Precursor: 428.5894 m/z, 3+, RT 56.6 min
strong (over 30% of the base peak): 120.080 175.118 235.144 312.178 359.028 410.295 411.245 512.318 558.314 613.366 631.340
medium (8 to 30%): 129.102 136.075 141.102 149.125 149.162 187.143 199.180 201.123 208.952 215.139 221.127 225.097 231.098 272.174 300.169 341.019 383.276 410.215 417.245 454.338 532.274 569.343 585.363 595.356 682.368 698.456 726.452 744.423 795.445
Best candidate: RLLETLFVHR (99%)
PTMs: none
Theoretical neutral mass: 1282.7510 Da
Precursor error: -3.6 ppm
Intensity explained: 51%
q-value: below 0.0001
Peak identities: F immonium (120.080); y1 (175.118); internal TL-28 (187.143); internal TL (215.139); internal ET (231.098); y2 (312.178); b3 (383.276); y3 (411.245); b4 (512.318); y4 (558.314); b5-18 (595.356); b5 (613.366); a6 (698.456); b6 (726.452)

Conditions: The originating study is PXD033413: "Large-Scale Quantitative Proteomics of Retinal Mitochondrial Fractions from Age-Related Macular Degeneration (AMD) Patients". Organism of origin: Homo sapiens. Conditions of this sample: material: retinal pigment epithelium, organelle-enriched fraction; clinical group: early AMD (Minnesota Grading System stage 2). Digestion enzyme: trypsin. The mass spectrometer was Orbitrap Fusion Lumos.